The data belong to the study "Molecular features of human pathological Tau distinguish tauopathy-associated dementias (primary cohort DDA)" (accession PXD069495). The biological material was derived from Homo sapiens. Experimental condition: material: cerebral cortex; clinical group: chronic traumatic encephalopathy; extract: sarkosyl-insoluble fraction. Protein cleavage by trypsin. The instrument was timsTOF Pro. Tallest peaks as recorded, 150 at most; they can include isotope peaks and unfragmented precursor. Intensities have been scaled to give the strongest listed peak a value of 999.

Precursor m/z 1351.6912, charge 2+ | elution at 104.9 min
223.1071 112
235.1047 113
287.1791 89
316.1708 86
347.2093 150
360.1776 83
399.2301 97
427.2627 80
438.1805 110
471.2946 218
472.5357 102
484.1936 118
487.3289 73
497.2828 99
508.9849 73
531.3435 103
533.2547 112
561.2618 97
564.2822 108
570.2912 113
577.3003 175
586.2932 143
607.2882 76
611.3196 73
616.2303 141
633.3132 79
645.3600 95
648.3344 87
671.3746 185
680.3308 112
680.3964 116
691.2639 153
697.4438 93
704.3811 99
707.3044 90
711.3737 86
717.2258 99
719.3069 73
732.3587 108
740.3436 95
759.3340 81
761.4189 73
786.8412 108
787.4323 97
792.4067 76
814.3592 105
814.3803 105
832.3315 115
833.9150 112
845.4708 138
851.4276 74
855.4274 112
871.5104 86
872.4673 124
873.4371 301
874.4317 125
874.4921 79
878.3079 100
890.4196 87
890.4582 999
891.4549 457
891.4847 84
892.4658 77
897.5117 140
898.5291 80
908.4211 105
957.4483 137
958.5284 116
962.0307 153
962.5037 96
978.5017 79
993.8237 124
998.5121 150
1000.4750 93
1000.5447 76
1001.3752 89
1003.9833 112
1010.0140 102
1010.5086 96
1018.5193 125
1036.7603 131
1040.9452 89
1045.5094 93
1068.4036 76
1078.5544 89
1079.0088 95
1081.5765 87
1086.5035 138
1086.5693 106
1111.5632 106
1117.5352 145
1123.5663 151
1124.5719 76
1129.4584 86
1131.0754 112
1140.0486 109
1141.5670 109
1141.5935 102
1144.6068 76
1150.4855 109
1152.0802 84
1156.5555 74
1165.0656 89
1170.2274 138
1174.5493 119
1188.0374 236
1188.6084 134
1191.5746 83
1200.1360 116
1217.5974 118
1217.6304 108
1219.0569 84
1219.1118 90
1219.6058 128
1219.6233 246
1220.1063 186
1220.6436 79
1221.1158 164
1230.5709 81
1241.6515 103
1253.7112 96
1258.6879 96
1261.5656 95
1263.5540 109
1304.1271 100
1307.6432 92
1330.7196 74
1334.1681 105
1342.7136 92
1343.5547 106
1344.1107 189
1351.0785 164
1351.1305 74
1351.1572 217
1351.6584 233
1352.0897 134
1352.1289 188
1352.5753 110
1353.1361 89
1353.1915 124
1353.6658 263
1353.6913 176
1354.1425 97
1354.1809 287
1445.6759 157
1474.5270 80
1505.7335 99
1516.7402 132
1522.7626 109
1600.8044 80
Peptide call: LAELNSYVPVTAYTGPLVEDFLSGF (0.85)
Modifications: none; Molecular formula: C127H188N26O39; Matched intensity: 15%; Protein match: Ubiquitin-like modifier-activating enzyme 1 (UBA1, P22314); Observed mass: 2701.368 Da
Ion assignments: y2 223.1071 | y5 570.2912 | y7 814.3592 | b8-NH3 873.4371 | b8 890.4582 | b8 M+1 891.4549 | b8 M+2 892.4658 | b10 1086.5693 | y10 1123.5663 | y10 M+1 1124.5719 | b12-NH3 1241.6515 | b14-NH3 1505.7335 | b14 1522.7626